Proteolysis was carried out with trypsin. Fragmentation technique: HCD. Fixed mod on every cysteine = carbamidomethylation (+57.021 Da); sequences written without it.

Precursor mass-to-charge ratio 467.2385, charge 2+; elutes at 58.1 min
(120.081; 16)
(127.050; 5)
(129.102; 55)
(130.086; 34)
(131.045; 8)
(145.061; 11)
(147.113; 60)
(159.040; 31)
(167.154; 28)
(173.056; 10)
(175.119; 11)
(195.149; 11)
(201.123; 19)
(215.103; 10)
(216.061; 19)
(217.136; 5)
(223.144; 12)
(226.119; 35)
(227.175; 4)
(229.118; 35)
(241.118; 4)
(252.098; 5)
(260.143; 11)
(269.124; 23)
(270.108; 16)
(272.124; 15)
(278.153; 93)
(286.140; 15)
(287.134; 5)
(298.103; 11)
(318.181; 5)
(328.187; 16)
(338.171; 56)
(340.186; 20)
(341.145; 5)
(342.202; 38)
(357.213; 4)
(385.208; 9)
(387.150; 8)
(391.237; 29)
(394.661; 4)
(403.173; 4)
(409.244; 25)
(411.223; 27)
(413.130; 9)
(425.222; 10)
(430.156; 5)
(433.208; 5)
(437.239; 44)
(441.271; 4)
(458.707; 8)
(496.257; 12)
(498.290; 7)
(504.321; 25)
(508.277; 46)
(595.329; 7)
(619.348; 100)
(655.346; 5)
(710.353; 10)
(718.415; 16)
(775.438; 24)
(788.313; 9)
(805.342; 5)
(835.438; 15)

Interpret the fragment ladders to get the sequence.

Precursor (2+) at m/z 467.2385: neutral mass 932.462 Da.

The y ladder begins at 19.018 (water plus a proton) and is read from the C-terminus:
y1 147.113: +128.095 = K
y2 278.153: +131.040 = M
y3 391.237: +113.084 = L/I
y4 504.321: +113.084 = L/I
y5 619.348: +115.027 = D
y6 718.415: +99.067 = V
y7 775.438: +57.023 = G
From the last y ion up to MH+: 158.03 = N(+0.98) with the terminal +43.01

b-ion series, N-terminus onward, starting at 1.007 (a proton):
b1 159.040: +158.033 = N(+0.98) with the terminal +43.01
b2 216.061: +57.021 = G
b4 430.156: +214.095 = a mass that would fit D + V

With a calculated mass of 932.464 Da, (carb)-N(deam)GVDLLMK is the matched peptide. Caveat: nothing in these steps tells L from I.

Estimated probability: 0.99
Matched peaks: y1-H2O at 129.102 | y1-NH3 at 130.086 | a1 at 131.045 | y1 at 147.113 | b1 at 159.040 | b2 at 216.061 | y2-H2O at 260.143 | internal GVD at 272.124 | y2 at 278.153 | a3 at 287.134 | b3-NH3 at 298.103 | internal VDL at 328.187 | internal DLL at 342.202 | internal GVDL at 385.208 | y3 at 391.237 | b4-NH3 at 413.130 | b4 at 430.156 | internal VDLL at 441.271 | y4 at 504.321 | y5 at 619.348 | y6 at 718.415 | y7 at 775.438